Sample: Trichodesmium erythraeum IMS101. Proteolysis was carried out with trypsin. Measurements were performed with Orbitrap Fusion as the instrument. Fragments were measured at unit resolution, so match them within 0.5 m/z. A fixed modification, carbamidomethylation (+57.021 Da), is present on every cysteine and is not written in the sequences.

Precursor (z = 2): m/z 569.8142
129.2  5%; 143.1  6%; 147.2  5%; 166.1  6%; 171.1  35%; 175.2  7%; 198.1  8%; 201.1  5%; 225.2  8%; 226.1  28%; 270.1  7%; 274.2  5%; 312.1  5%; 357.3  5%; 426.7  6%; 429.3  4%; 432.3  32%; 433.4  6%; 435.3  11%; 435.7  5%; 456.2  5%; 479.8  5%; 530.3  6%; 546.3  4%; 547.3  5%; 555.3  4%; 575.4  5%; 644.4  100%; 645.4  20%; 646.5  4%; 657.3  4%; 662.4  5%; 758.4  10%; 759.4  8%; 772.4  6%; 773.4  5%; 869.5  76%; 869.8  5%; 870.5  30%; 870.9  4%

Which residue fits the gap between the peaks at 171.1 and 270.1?
The peaks are 99.0 apart, matching valine (V) with residue mass 99.1.

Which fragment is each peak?
175.2 → y1
274.2 → y2
432.3 → y4
547.3 → y5
644.4 → y6
772.4 → y7
869.5 → y8
435.3 → y8++
171.1 → b2
270.1 → b3
357.3 → y3-H2O
530.3 → y5-NH3
575.4 → b6-NH3
143.1 → a2
433.4 → y4 M+1
645.4 → y6 M+1

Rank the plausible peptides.
VAVPQPDGTVR (secure, 99%)

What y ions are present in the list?
y1, y2, y4, y5, y6, y7 and y8.

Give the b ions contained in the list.
b2 and b3.

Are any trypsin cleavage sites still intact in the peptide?
Zero missed sites.

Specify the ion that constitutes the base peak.
m/z 644.4: y6, the last 6 residues (PDGTVR), charge 1+.